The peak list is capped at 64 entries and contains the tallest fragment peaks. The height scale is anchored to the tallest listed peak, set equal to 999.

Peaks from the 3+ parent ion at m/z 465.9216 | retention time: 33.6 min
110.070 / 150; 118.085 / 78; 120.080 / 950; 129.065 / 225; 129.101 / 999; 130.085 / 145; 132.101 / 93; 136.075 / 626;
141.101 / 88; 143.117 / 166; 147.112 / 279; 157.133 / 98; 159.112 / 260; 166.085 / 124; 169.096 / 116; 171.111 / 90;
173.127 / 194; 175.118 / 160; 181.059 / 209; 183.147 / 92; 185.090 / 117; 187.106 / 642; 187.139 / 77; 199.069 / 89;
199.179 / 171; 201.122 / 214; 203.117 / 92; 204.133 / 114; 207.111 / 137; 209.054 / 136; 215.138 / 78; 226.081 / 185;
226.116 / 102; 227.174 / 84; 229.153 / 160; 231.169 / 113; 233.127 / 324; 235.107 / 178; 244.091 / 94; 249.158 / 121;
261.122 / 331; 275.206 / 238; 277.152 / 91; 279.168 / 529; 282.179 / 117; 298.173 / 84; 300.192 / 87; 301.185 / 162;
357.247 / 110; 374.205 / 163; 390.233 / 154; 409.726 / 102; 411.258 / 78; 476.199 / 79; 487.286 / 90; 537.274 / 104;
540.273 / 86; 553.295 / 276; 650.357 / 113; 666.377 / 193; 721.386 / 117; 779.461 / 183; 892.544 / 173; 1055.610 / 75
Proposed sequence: ENPYILIYDKK
Estimated confidence: very strong, 99%
Molecular formula: C66H102N14O19
Precursor error: -1.1 ppm
Explained intensity: 38%
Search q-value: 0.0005
Neutral mass: 1394.743 Da
Specificity: one end was not made by the enzyme
Residues the ladder does not order: E1-N2
Ion assignments:
129.101 → y1-H2O
130.085 → y1-NH3
136.075 → imm. Y
147.112 → y1
187.106 → y3-NH3²⁺
226.081 → b2-H2O
244.091 → b2
275.206 → y2
277.152 → y4²⁺
374.205 → internal PYI
390.233 → y3
487.286 → internal PYIL
553.295 → y4
666.377 → y5
779.461 → y6
892.544 → y7
1055.610 → y8

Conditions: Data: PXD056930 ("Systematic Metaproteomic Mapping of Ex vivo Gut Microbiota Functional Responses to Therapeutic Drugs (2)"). The sample: organism: human gut metagenome; material: feces (ex vivo cultured gut microbiota). Protease used: trypsin. The instrument in this experiment was Orbitrap Exploris 480; ions were fragmented by HCD.